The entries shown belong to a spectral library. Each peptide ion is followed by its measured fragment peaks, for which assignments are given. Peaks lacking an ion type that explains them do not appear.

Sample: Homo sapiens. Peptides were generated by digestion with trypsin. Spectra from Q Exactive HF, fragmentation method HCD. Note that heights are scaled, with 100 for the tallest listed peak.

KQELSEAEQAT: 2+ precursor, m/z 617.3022
	Mz 86.10 Int 100 "Imm-L/I"
	Mz 101.07 Int 91 "Imm-Q"
	Mz 102.05 Int 92 "y1-H2O"
	Mz 120.07 Int 75 "y1"
	Mz 173.09 Int 56 "y2-H2O"
	Mz 191.10 Int 35 "y2"
	Mz 499.29 Int 25 "b4"
	Mz 715.36 Int 58 "b6"
	Mz 786.40 Int 97 "b7"
	Mz 915.44 Int 72 "b8"
	Mz 1043.50 Int 31 "b9"
Probability correct: 99%